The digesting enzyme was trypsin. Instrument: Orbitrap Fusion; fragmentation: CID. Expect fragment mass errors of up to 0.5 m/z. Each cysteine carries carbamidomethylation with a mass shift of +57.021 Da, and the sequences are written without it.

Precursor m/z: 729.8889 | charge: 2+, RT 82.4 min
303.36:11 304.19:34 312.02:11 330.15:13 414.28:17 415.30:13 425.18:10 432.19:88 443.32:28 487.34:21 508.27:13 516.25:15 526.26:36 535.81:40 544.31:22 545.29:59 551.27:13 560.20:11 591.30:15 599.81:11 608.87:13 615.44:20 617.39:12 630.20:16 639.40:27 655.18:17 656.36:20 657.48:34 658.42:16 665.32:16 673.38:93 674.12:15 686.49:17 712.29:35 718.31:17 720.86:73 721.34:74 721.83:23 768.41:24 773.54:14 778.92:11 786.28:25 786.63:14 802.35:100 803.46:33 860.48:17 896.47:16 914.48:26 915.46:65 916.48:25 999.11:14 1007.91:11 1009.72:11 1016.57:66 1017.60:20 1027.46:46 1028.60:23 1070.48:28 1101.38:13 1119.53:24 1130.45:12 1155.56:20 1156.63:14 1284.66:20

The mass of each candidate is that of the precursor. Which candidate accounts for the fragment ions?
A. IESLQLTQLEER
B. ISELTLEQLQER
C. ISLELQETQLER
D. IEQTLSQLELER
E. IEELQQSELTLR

The answer is B. Matching the b and y ions to the spectrum gives 10 for A, 18 for B, 10 for C, 6 for D and 7 for E.

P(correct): 99%
Assignments: 304.19: y2 | 432.19: y3 | 545.29: y4 | 673.38: y5 | 802.35: y6 | 915.46: y7 | 1016.57: y8 | 330.15: b3 | 443.32: b4 | 544.31: b5 | 657.48: b6 | 786.28: b7 | 914.48: b8 | 1027.46: b9 | 1155.56: b10 | 1284.66: b11 | 656.36: y5-NH3 | 425.18: b4-H2O | 526.26: b5-H2O | 639.40: b6-H2O | 768.41: b7-H2O | 896.47: b8-H2O | 516.25: a5 | 721.34: prec-H2O^2 | 658.42: b6+i | 803.46: y6+i | 916.48: y7+i | 1017.60: y8+i | 1028.60: b9+i | 1156.63: b10+i